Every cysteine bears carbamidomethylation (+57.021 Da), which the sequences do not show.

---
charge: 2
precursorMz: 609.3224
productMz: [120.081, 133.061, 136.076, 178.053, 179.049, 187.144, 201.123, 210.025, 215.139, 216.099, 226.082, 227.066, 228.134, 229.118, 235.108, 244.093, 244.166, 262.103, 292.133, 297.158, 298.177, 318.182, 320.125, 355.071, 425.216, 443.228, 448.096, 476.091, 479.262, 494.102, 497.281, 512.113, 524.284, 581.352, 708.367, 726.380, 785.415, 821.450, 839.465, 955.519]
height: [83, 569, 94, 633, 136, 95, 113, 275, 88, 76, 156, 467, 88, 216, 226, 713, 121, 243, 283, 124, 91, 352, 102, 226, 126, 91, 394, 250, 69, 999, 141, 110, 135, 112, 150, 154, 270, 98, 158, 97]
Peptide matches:
1. AGVNTVTTLVEN (90%)
Molecular formula: C51H88N14O20
Explained intensity: 26%
Cleavages seen: 4 of 11
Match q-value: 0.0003
Precursor neutral mass: 1216.630 Da
Termini: one end was not made by the enzyme
Order not fixed by the main ion series: A1-V3, N4-T5, V6-V10
Peak identities: y1+ = 133.061 | b3+ = 228.134 | y2-H2O+ = 244.093 | y2+ = 262.103 | b5-H2O+ = 425.216 | b5+ = 443.228 | b6-H2O+ = 524.284 | b8-H2O+ = 726.380 | b9-H2O+ = 839.465

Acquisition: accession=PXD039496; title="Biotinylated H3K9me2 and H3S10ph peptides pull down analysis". Material from Mus musculus was analysed. Conditions of this sample: strain: EGFP-SSC cell line; material: spermatogonial stem cell lysate; treatment: H3K9me2 peptide bait; time: 48 h differentiation co-culture; extract: biotin-streptavidin peptide pull-down, on-bead digest. The proteins underwent trypsin digestion. Run on Orbitrap Fusion Lumos. The peak lists were processed by MaxQuant, which moves fragments of known charge to their 1+ m/z.